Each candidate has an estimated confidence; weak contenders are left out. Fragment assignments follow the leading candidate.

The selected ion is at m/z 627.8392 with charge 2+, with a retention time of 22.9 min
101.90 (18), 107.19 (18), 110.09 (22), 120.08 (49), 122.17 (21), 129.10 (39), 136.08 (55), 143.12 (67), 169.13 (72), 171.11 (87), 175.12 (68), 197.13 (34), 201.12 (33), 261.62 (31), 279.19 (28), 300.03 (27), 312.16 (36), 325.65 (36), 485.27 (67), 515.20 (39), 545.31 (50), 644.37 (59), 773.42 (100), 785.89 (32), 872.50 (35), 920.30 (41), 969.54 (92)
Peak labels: 143.12 a2+; 169.13 int PV-CO; 171.11 b2+; 175.12 y1+; 197.13 int PV; 485.27 y8++; 545.31 y4+; 644.37 y5+; 773.42 y6+; 969.54 y8+
Call: GLDPVEVLQER
How sure: 99%
Not ruled out: nothing close
Mods: none; Formula: C54H91N15O19; Share of listed intensity explained: 55%; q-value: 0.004; Neutral mass: 1253.664 Da

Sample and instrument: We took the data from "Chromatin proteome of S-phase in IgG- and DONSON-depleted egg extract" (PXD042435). Organism: Xenopus laevis. Conditions of this sample: material: egg extract replicating chromatin; fraction: band 04. enzyme=trypsin. Measured on Orbitrap Fusion Lumos.